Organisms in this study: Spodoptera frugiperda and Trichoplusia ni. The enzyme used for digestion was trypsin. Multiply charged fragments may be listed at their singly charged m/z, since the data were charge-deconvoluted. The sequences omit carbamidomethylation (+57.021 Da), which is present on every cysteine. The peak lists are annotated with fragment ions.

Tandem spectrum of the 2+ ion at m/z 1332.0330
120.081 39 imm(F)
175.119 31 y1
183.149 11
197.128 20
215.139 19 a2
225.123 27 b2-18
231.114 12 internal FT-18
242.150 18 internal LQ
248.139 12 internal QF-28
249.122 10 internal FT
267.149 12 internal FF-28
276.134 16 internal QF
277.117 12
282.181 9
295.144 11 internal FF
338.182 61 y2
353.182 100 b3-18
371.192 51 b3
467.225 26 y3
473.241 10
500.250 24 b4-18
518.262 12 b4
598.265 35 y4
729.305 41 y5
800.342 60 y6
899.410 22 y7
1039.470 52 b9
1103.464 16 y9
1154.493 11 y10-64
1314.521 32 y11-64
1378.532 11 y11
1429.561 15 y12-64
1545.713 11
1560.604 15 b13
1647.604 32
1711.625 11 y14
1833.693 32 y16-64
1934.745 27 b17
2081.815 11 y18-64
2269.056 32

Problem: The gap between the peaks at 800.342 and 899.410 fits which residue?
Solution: Here the gap is 99.068, a match for valine (V) with its residue mass of 99.068.

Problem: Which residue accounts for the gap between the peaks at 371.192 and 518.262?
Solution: Taking the difference yields 147.070, in agreement with phenylalanine (F), residue mass 147.068.

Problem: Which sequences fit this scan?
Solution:
1. ELQFFTGESMDCDGM[Oxidation]VAMMEYR: 0.99

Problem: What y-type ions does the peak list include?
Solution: y1, y2, y3, y4, y5, y6, y7, y9, y11 and y14.

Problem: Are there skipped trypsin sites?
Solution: No.

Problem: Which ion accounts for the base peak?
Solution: The m/z 353.182 peak is b3-18, meaning the first 3 residues (ELQ), charge 1+ after loss of water.